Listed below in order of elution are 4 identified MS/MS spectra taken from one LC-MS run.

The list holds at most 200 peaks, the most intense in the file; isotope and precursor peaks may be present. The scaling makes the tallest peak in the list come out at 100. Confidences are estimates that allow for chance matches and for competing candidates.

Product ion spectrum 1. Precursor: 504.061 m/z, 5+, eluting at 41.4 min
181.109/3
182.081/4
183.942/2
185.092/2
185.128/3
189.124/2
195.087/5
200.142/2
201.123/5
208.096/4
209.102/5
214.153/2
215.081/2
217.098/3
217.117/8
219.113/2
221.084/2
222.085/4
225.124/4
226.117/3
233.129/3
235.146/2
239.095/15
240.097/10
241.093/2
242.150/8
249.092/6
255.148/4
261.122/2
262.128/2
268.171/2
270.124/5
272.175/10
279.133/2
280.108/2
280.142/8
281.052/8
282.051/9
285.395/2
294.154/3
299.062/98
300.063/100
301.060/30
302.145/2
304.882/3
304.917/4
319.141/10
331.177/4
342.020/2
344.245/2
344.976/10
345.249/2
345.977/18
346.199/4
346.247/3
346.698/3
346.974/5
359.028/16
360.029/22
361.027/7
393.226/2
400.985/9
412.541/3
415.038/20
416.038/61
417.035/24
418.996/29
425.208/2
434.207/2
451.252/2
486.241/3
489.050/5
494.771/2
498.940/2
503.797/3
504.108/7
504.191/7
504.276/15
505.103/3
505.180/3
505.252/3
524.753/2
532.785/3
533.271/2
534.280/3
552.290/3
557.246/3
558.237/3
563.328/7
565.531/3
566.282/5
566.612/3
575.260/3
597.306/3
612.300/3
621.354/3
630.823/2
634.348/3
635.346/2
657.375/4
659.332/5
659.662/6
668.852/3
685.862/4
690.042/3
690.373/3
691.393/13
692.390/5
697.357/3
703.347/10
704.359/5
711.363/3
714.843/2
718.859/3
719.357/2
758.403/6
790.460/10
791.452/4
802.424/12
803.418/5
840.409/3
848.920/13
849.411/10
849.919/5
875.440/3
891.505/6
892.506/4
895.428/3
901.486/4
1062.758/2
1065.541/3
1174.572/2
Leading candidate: LQWIAAHPYKDEYVVKQQHY (prob. 0.90)
Assigned peaks: 182.081 -> y1, 214.153 -> a2, 225.124 -> b2-17, 242.150 -> b2, 319.141 -> y2, 451.252 -> y7^2, 532.785 -> y8^2, 557.246 -> y4-18, 558.237 -> y4-17, 566.282 -> y13^3, 566.612 -> y13^3 iso1, 575.260 -> y4, 597.306 -> y9^2, 659.332 -> y16^3, 659.662 -> y16^3 iso1, 703.347 -> y5, 718.859 -> y11^2, 719.357 -> y11^2 iso1, 802.424 -> y6, 840.409 -> y13-17^2, 848.920 -> y13^2, 849.411 -> b14-17^2, 849.919 -> b14-17^2 iso1, 901.486 -> y7

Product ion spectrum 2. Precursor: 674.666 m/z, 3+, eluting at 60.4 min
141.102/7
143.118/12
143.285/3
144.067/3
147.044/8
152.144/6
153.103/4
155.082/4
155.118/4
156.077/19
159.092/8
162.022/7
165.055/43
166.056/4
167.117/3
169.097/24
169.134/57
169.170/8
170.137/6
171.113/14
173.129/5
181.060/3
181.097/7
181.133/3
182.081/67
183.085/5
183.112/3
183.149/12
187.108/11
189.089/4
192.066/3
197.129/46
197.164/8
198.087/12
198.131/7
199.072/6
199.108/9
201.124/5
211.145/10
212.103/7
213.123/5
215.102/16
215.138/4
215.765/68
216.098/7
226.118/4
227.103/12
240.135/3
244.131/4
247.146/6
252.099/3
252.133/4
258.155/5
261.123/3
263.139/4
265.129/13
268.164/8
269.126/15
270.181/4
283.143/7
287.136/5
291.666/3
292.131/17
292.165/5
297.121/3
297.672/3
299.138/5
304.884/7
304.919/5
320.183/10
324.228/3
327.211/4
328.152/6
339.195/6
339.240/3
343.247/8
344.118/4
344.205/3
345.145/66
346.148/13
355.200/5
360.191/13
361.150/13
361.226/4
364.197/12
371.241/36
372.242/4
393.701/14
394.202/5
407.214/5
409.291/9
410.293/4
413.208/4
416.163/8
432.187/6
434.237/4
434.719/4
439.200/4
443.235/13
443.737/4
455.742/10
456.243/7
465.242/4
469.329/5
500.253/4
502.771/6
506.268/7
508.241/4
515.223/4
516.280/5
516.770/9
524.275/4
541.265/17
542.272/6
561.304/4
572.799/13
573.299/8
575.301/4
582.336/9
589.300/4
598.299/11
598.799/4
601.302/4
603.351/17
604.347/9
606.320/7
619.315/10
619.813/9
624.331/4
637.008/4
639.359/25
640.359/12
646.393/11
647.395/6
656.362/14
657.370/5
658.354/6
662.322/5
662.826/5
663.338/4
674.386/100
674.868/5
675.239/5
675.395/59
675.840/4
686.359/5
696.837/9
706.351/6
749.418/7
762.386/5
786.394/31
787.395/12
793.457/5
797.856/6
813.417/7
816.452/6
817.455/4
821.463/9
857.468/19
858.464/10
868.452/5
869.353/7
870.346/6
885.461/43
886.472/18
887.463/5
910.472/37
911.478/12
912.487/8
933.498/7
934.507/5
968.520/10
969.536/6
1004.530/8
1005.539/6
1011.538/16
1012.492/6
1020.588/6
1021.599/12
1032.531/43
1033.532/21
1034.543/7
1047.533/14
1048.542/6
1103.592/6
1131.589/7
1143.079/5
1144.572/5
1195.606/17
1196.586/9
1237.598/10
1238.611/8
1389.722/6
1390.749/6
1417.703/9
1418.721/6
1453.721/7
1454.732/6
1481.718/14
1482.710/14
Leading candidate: RTIPNGM[Oxidation]VFYQSAPVYY (prob. 0.99)
Assigned peaks: 182.081 -> y1, 183.085 -> y1 iso1, 258.155 -> b2, 268.164 -> int(APV), 269.126 -> int(PNG), 287.136 -> int(QSA), 320.183 -> b6^2, 343.247 -> a3, 345.145 -> y2, 346.148 -> y2 iso1, 355.200 -> int(SAPV), 360.191 -> int(PVY), 371.241 -> b3, 372.242 -> b3 iso1, 393.701 -> b7^2, 394.202 -> b7^2 iso1, 416.163 -> int(PNGM[Oxidation]), 434.719 -> b8-17^2, 439.200 -> int(FYQ), 443.235 -> b8^2, 443.737 -> b8^2 iso1, 516.770 -> b9^2, 541.265 -> y4, 542.272 -> y4 iso1, 582.336 -> b5, 589.300 -> b10-18^2, 598.299 -> b10^2, 598.799 -> b10^2 iso1, 639.359 -> b6, 640.359 -> b6 iso1, 696.837 -> b12-18^2, 786.394 -> b7, 787.395 -> b7 iso1, 821.463 -> b8-64, 857.468 -> a8, 858.464 -> a8 iso1, 885.461 -> b8, 886.472 -> b8 iso1, 1004.530 -> a9, 1005.539 -> a9 iso1, 1032.531 -> b9, 1033.532 -> b9 iso1, 1034.543 -> b9 iso2, 1131.589 -> b10-64, 1453.721 -> a13, 1454.732 -> a13 iso1, 1481.718 -> b13, 1482.710 -> b13 iso1

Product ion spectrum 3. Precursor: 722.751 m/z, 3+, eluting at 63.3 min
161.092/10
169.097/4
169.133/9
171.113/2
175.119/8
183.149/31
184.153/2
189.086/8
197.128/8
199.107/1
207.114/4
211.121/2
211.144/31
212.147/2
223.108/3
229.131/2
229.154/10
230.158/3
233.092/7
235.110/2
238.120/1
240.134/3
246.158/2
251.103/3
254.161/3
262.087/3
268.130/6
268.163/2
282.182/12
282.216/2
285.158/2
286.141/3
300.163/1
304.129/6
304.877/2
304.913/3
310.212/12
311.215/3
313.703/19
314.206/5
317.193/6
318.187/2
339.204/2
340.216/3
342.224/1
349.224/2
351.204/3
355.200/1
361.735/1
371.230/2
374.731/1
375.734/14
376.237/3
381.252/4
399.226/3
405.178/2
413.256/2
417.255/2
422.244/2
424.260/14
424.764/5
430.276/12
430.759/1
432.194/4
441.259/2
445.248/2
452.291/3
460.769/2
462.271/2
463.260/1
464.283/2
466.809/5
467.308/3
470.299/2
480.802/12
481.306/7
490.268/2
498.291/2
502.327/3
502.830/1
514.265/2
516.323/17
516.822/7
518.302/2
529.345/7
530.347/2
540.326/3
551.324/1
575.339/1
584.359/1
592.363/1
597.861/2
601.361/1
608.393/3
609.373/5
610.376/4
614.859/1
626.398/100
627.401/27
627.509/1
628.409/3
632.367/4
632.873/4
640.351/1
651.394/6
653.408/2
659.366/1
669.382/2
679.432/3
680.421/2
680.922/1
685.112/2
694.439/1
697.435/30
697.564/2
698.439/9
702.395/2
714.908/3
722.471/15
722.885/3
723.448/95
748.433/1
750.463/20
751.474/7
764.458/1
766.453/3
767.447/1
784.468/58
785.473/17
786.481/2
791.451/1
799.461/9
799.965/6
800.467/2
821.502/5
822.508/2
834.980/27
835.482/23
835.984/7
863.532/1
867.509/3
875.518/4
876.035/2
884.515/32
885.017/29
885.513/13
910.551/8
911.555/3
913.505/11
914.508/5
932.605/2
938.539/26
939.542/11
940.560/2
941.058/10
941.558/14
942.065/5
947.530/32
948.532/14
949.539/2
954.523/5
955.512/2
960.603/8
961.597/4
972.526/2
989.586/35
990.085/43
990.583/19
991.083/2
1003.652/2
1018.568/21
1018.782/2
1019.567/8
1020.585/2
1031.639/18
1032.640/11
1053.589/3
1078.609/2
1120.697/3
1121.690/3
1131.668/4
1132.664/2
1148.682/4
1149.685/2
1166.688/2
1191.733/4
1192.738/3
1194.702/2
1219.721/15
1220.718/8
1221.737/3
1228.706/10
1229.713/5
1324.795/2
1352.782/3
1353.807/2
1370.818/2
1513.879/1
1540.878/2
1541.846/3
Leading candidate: STPLVAARAAPLAYSAPVLAAR (prob. 0.99)
Assigned peaks: 161.092 -> a2, 169.097 -> int(AP), 169.133 -> int(PV-28), 171.113 -> int(VA), 175.119 -> y1, 183.149 -> int(PL-28), 184.153 -> int(PL-28) iso1, 189.086 -> b2, 197.128 -> int(PV), 199.107 -> int(TP), 207.114 -> int(AY-28), 211.144 -> int(PL), 212.147 -> int(PL) iso1, 223.108 -> int(YS-28), 229.131 -> y2-17, 233.092 -> int(YS-18), 235.110 -> int(AY), 240.134 -> int(AAP), 246.158 -> y2, 251.103 -> int(YS), 268.130 -> b3-18, 268.163 -> int(APV), 282.182 -> int(APL), 286.141 -> b3, 300.163 -> y3-17, 310.212 -> int(PLV), 311.215 -> int(PLV) iso1, 313.703 -> y6^2, 314.206 -> y6^2 iso1, 317.193 -> y3, 349.224 -> y7^2, 355.200 -> int(SAPV), 371.230 -> a4, 381.252 -> int(PLVA), 399.226 -> b4, 413.256 -> y4-17, 430.276 -> y4, 445.248 -> int(PLAY), 460.769 -> b10-18^2, 470.299 -> a5, 498.291 -> b5, 518.302 -> b11^2, 529.345 -> y5, 530.347 -> y5 iso1, 551.324 -> b6-18, 601.361 -> b13-18^2, 609.373 -> y6-17, 614.859 -> y12^2, 626.398 -> y6, 627.401 -> y6 iso1, 628.409 -> y6 iso2, 697.435 -> y7, 698.439 -> y7 iso1, 766.453 -> y8-18, 784.468 -> y8, 785.473 -> y8 iso1, 786.481 -> y8 iso2, 799.461 -> y16^2, 799.965 -> y16^2 iso1, 800.467 -> y16^2 iso2, 834.980 -> y17^2, 835.482 -> y17^2 iso1, 835.984 -> y17^2 iso2, 867.509 -> b9, 875.518 -> y18-18^2, 884.515 -> y18^2, 885.017 -> y18^2 iso1, 885.513 -> y18^2 iso2, 910.551 -> a10, 911.555 -> a10 iso1, 938.539 -> b10, 939.542 -> b10 iso1, 941.058 -> y19^2, 941.558 -> y19^2 iso1, 942.065 -> y19^2 iso2, 947.530 -> y9, 948.532 -> y9 iso1, 949.539 -> y9 iso2, 989.586 -> y20^2, 990.085 -> y20^2 iso1, 990.583 -> y20^2 iso2, 991.083 -> y20^2 iso3, 1018.568 -> y10, 1019.567 -> y10 iso1, 1148.682 -> b12, 1149.685 -> b12 iso1, 1219.721 -> b13, 1220.718 -> b13 iso1, 1228.706 -> y12, 1229.713 -> y12 iso1, 1352.782 -> y14-18

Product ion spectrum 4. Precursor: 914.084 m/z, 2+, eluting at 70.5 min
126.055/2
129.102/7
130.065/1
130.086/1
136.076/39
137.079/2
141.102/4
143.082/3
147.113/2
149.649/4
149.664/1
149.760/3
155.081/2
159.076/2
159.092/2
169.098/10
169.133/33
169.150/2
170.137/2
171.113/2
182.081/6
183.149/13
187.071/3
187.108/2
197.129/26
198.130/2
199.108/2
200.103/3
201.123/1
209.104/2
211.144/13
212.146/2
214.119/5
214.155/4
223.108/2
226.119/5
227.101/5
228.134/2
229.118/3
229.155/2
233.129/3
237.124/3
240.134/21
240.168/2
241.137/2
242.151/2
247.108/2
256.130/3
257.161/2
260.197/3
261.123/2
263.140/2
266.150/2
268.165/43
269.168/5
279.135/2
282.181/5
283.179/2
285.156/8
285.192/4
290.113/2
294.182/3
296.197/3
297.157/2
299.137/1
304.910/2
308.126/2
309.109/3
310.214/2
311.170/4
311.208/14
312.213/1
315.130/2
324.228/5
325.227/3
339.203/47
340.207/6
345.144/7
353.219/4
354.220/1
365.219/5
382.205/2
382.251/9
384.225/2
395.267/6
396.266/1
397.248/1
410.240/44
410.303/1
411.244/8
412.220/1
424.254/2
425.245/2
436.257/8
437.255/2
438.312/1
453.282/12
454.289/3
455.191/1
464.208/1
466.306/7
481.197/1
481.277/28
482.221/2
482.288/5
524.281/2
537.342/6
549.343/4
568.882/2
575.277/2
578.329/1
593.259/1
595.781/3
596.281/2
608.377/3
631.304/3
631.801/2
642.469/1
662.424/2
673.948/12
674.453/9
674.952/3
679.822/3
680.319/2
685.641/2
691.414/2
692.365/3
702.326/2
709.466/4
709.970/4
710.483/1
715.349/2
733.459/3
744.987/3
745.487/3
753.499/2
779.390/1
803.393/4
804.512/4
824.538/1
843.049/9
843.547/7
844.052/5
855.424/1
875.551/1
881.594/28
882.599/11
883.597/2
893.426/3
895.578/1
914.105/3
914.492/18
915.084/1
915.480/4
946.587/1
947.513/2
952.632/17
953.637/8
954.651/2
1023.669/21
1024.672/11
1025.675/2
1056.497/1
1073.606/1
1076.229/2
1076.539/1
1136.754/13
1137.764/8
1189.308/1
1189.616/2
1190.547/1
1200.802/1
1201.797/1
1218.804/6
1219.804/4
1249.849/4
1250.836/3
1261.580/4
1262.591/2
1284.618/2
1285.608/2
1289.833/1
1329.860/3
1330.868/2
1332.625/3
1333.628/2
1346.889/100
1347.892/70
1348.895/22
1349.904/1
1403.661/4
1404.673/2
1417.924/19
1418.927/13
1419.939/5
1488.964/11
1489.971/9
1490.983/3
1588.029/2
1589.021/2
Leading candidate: AAPVAAPILAAPAARLLLK (prob. 0.99)
Assigned peaks: 129.102 -> y1-18, 130.086 -> y1-17, 141.102 -> int(AP-28), 143.082 -> b2, 147.113 -> y1, 169.098 -> int(AP), 169.133 -> int(PV-28), 170.137 -> int(PV-28) iso1, 171.113 -> int(VA), 183.149 -> int(PI-28), 197.129 -> int(PV), 198.130 -> int(PV) iso1, 211.144 -> int(PI), 212.146 -> int(PI) iso1, 240.134 -> b3, 241.137 -> b3 iso1, 242.151 -> int(VAA), 260.197 -> y2, 268.165 -> int(APV), 269.168 -> int(APV) iso1, 282.181 -> int(API), 311.170 -> int(AAPA), 311.208 -> a4, 312.213 -> a4 iso1, 324.228 -> int(PIL), 339.203 -> b4, 340.207 -> b4 iso1, 353.219 -> int(AAPI), 354.220 -> int(AAPI) iso1, 395.267 -> int(APIL), 410.240 -> b5, 411.244 -> b5 iso1, 436.257 -> int(PVAAP), 437.255 -> int(PVAAP) iso1, 453.282 -> a6, 454.289 -> a6 iso1, 466.306 -> int(PILAA), 481.277 -> b6, 549.343 -> int(PVAAPI), 568.882 -> y11^2, 578.329 -> b7, 642.469 -> y5, 673.948 -> y13^2, 674.453 -> y13^2 iso1, 674.952 -> y13^2 iso2, 691.414 -> b8, 709.466 -> y14^2, 709.970 -> y14^2 iso1, 744.987 -> y15^2, 745.487 -> y15^2 iso1, 843.049 -> y17^2, 843.547 -> y17^2 iso1, 844.052 -> y17^2 iso2, 881.594 -> y8, 882.599 -> y8 iso1, 883.597 -> y8 iso2, 952.632 -> y9, 953.637 -> y9 iso1, 1023.669 -> y10, 1024.672 -> y10 iso1, 1025.675 -> y10 iso2, 1136.754 -> y11, 1137.764 -> y11 iso1, 1329.860 -> y13-17, 1330.868 -> y13-17 iso1, 1346.889 -> y13, 1347.892 -> y13 iso1, 1348.895 -> y13 iso2, 1349.904 -> y13 iso3, 1417.924 -> y14, 1418.927 -> y14 iso1, 1419.939 -> y14 iso2, 1488.964 -> y15, 1489.971 -> y15 iso1, 1490.983 -> y15 iso2, 1588.029 -> y16, 1589.021 -> y16 iso1

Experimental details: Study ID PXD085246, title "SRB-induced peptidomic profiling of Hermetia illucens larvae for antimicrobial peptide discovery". The sample was sourced from Hermetia illucens. The sample: material: whole larvae; time: fifth-instar larvae, 24 h after challenge; treatment: untreated control; extract: 8 M urea lysate, ultrafiltration filtrate (peptides). Prep note: protease digestion skipped. The measurements used Q Exactive HF-X as the mass spectrometer and HCD for fragmentation.